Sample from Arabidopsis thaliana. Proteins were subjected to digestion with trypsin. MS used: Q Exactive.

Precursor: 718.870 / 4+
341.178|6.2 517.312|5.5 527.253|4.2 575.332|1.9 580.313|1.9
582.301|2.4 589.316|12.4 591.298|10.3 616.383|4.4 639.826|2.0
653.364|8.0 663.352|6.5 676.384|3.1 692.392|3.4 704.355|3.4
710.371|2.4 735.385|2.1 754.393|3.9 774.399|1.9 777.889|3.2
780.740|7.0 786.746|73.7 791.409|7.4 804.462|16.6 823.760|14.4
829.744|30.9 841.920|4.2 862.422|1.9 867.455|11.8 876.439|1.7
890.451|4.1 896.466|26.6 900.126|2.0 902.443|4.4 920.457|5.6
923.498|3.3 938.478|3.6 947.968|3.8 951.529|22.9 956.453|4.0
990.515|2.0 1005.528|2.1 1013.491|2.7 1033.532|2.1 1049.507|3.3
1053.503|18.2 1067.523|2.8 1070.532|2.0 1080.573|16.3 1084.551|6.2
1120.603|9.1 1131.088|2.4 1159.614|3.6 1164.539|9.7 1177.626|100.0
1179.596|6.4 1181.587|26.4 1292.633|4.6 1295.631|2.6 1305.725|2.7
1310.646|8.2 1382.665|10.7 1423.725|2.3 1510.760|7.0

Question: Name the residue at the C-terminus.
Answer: Arginine, R.

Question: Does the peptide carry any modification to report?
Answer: No.

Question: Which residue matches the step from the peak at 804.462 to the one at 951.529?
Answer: Subtraction gives 147.067, which matches the residue mass of phenylalanine (F) (147.068).

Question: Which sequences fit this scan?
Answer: ANSIEPPRLPDDFDKPEFSTVTIQR
Certainty: 99%
Next best: nothing close

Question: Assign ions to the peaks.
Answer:
  517.312 y4
  580.313 y10-H2O^2
  589.316 y10^2
  616.383 y5
  653.364 y11^2
  676.384 int(PPRLPD)
  754.393 y19^3
  786.746 y20^3
  804.462 y7
  841.920 y14^2
  867.455 y22^3
  896.466 y23^3
  900.126 b24^3
  947.968 y16^2
  951.529 y8
  1080.573 y9
  1131.088 y19^2
  1159.614 y10-H2O
  1177.626 y10
  1305.725 y11

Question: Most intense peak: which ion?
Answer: Ion y10 is the peak at m/z 1177.626: the last 10 residues (PEFSTVTIQR), charge 1+.

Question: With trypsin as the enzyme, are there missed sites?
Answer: Yes; the enzyme missed 1, after R8.